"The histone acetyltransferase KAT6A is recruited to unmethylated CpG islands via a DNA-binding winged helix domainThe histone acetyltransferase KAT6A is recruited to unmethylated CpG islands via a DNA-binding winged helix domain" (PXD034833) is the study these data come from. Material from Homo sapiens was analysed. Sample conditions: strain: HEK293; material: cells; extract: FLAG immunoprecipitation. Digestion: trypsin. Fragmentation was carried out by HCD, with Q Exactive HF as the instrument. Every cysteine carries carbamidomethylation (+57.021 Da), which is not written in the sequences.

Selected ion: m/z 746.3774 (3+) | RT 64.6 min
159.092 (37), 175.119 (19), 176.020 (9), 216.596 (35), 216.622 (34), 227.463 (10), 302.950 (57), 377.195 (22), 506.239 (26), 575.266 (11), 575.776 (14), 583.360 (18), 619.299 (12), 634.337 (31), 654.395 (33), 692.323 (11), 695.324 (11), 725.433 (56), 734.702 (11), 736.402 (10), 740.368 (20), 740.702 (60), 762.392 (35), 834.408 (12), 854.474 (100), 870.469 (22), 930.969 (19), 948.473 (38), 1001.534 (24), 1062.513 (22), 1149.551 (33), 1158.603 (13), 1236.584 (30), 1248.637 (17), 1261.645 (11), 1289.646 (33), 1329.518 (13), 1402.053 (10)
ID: RLEALAAEFSSNWQKEAMR (prob. 0.99)
Mods: none
Chemical formula: C97H153N29O30S
Mass error: +2.0 ppm
Share of listed intensity explained: 68%
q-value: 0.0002
Protein: SUN domain-containing protein 2 (SUN2, Q9UH99)
Location: 286-304
Order not shown by the fragments: R1-L5, A17-M18
What each peak is:
imm W	159.092
y1	175.119
y3	377.195
y4	506.239
b5	583.360
y5	634.337
b6	654.395
y11^2	692.323
b7	725.433
p-H2O^3	740.368
p-NH3^3	740.702
y6	762.392
b8	854.474
b16^2	930.969
y7	948.473
b9	1001.534
y8	1062.513
y9	1149.551
y10	1236.584
b12	1289.646